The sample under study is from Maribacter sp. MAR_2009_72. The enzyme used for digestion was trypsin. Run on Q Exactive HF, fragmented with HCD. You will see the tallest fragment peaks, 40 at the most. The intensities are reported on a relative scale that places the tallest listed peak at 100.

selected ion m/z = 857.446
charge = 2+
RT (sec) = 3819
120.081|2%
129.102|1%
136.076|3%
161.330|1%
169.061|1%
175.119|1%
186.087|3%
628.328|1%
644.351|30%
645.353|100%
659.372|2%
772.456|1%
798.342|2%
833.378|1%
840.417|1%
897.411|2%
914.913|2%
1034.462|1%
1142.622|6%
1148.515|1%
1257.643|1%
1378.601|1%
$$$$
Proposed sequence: ATGNLDPSWLGVNVE(+14.02)K
Certainty: 0.35
Close rivals: none in contention
Matched peaks: 659.37 [y6], 772.46 [y7], 1142.62 [y10], 1257.64 [y11], 129.10 [y1-H2O]